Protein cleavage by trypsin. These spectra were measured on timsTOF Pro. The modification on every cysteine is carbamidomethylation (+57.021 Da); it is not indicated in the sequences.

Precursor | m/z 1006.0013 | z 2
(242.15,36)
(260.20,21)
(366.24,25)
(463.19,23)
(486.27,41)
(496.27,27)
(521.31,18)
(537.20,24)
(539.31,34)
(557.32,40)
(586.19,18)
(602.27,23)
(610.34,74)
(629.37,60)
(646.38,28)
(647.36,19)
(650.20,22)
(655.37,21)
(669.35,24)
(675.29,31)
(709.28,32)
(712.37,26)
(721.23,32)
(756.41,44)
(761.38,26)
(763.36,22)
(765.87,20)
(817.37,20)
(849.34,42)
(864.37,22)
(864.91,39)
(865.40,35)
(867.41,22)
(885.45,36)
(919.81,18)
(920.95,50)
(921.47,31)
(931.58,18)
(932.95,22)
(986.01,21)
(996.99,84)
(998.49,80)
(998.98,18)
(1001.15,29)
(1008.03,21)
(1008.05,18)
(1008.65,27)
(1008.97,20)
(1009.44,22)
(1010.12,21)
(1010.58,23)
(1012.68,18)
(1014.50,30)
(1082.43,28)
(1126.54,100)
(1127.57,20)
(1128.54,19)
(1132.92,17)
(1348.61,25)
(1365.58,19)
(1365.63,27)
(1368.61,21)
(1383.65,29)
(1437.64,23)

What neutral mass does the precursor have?
The neutral mass is 2009.988 Da, from (m/z − 1.00728) × 2.

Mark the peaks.
1126.54 y11 | 996.99 precursor-H2O++ | 610.34 b7-H2O | 920.95 y18++ | 756.41 b8 | 557.32 b6 | 885.45 b9 | 539.31 b6-H2O | 1383.65 y13 | 646.38 y6 | 1365.63 b14 | 761.38 b16++ | 1348.61 b14-NH3 | 1437.64 y14-NH3 | 867.41 b18-H2O++ | 932.95 b19++ | 763.36 y15++ | 260.20 y2 | 817.37 b17-NH3++

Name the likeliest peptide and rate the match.
GILTTAAQEGGHNDGVETIK
Confidence: secure